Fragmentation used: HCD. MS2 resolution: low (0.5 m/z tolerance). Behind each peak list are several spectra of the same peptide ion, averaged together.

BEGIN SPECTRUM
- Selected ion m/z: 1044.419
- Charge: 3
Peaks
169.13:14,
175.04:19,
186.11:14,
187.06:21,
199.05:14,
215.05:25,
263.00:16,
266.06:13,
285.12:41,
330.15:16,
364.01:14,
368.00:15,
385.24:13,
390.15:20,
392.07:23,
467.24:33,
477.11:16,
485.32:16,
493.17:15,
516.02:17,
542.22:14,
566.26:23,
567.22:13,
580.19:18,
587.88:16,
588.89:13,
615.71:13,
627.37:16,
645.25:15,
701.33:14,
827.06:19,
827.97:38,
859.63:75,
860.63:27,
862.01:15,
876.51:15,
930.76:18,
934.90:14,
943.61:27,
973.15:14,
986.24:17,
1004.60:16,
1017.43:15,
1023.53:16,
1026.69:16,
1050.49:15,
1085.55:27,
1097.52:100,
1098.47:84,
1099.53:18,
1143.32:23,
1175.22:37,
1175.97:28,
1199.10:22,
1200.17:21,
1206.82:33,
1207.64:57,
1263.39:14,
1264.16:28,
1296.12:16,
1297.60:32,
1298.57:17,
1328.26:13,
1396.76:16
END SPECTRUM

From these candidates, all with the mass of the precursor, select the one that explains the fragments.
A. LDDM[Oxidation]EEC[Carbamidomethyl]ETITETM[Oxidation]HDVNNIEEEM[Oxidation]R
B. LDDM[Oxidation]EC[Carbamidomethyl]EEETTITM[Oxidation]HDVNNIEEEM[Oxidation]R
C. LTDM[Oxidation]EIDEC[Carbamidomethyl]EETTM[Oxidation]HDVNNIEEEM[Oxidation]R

Candidate C: LTDM[Oxidation]EIDEC[Carbamidomethyl]EETTM[Oxidation]HDVNNIEEEM[Oxidation]R. Compare the matched b and y ions: 6 for A, 6 for B and 13 for C.

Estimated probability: 99%
Fragment assignments:
ion	m/z
y19++	1206.82
b2	215.05
a2	187.06
y1	175.04
y4	580.19
b3	330.15
b4	477.11
y8	1050.49
y23+++	973.15
y20++	1263.39
b6-H2O or y11++	701.33
y21++	1328.26